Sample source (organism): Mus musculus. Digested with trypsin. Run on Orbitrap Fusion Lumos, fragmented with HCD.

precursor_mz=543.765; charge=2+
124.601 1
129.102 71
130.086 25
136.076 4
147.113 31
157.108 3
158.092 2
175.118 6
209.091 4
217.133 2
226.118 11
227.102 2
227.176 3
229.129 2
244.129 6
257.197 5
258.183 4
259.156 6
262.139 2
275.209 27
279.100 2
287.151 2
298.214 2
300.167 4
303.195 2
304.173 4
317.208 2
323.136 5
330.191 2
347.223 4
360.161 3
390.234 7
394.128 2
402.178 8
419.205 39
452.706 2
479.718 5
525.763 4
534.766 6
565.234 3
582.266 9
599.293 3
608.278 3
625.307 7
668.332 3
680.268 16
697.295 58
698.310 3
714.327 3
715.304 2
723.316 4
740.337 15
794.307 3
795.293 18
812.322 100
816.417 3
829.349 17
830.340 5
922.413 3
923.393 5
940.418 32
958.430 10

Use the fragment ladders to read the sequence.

A neutral mass of 1085.515 Da follows from the precursor at m/z 543.765 with charge 2+.

y ions: C-terminus first, starting mass water plus a proton (19.018):
y1 147.113: +128.095 = K
y2 275.209: +128.096 = K
y3 390.234: +115.025 = D
y5 668.332: +278.098 = a gap that could be D + Y, or F + M
How far from the last y ion to MH+? 418.19 = unidentified residues

We read the b series from the N-terminus, starting from a proton (1.007):
b2 304.173: +303.166 = a gap that could be F + R
b3 419.205: +115.032 = D
b4 582.266: +163.061 = Y
b5 697.295: +115.029 = D
b6 812.322: +115.027 = D
b7 940.418: +128.096 = K
From the final b ion to the full peptide (MH+, water subtracted): 128.09 = K

These singly charged ions give only part of the sequence: <303.166>DYDDKK.

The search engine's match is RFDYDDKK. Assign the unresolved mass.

The gap of 303.166 is RF, calculated 303.170.
The whole peptide comes to 1085.514 Da, against 1085.515 measured.

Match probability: 0.99
Ions assigned: 147.11 = y1; 275.21 = y2; 390.23 = y3; 668.33 = y5; 304.17 = b2; 419.21 = b3; 582.27 = b4; 697.30 = b5; 812.32 = b6; 940.42 = b7; 129.10 = y1-H2O; 130.09 = y1-NH3; 257.20 = y2-H2O; 258.18 = y2-NH3; 244.13 = y4-H2O²⁺; 287.15 = b2-NH3; 402.18 = b3-NH3; 565.23 = b4-NH3; 680.27 = b5-NH3; 794.31 = b6-H2O; 795.29 = b6-NH3; 922.41 = b7-H2O; 923.39 = b7-NH3; 534.77 = parent-H2O²⁺; 279.10 = int. DY; 394.13 = int. DYD; 136.08 = immonium Y